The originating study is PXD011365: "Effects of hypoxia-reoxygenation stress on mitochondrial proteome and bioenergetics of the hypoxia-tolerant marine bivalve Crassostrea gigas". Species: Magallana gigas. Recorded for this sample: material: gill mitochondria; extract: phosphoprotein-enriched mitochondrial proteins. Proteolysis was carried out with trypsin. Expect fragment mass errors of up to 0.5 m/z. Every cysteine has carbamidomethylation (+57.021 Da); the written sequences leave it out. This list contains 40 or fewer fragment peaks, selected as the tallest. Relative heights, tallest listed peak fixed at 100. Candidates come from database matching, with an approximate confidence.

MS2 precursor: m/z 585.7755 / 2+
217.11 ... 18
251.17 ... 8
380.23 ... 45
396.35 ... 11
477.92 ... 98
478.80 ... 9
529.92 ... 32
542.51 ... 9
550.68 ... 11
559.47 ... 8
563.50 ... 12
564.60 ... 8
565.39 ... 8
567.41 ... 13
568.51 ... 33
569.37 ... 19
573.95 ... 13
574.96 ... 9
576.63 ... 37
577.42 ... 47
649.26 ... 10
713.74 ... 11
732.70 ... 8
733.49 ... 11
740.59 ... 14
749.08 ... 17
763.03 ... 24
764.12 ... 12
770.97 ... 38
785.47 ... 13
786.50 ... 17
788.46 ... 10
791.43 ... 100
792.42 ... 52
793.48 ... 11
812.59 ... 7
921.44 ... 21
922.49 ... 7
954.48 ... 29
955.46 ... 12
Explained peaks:
y7: 791.43
y7++: 396.35
y8: 954.48
y8++: 477.92
y9++: 542.51
b2: 217.11
b3: 380.23
parent-H2O++: 576.63
y7 isotope: 792.42
y8 isotope: 955.46
Candidates:
1. SEYPEYGAVR (90%)
Modified residues: none
Calculated mass: 1169.5353 Da
Neutral mass: 1169.536 Da
Residues whose order the peaks leave open: P4-R10